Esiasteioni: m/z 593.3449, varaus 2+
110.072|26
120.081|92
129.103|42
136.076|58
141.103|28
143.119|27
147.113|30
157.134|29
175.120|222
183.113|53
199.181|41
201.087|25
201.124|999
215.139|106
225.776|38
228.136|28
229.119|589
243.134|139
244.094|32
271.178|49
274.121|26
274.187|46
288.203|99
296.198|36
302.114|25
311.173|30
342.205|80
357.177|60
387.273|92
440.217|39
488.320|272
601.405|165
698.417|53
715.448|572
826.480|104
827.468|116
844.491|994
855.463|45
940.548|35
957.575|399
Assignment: DLIENLTVLR - confident
Precursor mass error: -1.0 ppm
Matched intensity: 88%
Backbone bonds with an ion: 8 of 9
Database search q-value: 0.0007
Neutral mass: 1184.675 Da
Peak labels:
| m/z | ion |
|---|---|
| 175.120 | y(1) |
| 288.203 | y(2) |
| 387.273 | y(3) |
| 488.320 | y(4) |
| 601.405 | y(5) |
| 715.448 | y(6) |
| 844.491 | y(7) |
| 957.575 | y(8) |
| 229.119 | b(2) |
| 342.205 | b(3) |
| 271.178 | y(2)-NH3 |
| 698.417 | y(6)-NH3 |
| 826.480 | y(7)-H2O |
| 827.468 | y(7)-NH3 |
| 940.548 | y(8)-NH3 |
| 201.124 | a(2) |
| 215.139 | int(LT) |
| 228.136 | int(NL) |
| 243.134 | int(IE) |
| 244.094 | int(EN) |
| 357.177 | int(IEN) |

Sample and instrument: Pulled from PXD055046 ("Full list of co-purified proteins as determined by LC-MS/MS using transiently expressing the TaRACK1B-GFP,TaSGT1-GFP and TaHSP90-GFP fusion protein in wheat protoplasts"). Taxon: Triticum aestivum. Sample details: material: protoplasts; genotype: transient expression of TaSGT1-GFP; treatment: bait TaSGT1-GFP; time: 16 h after transfection; extract: immunoprecipitation eluate. The protease here was trypsin. The peptide ions were fragmented by HCD.